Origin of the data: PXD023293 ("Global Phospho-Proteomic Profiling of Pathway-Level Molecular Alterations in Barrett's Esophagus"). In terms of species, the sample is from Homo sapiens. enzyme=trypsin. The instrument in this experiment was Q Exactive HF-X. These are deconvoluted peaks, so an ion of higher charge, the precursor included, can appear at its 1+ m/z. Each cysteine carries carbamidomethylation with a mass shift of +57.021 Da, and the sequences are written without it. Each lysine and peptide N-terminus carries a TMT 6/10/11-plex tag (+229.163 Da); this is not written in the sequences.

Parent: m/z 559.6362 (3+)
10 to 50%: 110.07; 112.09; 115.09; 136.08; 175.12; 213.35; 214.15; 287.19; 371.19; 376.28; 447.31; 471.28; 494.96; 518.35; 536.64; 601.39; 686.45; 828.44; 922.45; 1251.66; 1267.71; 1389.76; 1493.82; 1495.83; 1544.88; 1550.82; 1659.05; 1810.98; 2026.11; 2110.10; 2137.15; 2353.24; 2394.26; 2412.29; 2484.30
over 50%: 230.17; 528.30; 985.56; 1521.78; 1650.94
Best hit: KVECEHGFGR
Confidence: 60%
Other possibilities: none of these (40%)
Measured neutral mass: 1675.887 Da
Assigned peaks:
mz,ion
110.07,immonium H
112.09,immonium R-NH3
175.12,y1+
230.17,tag ion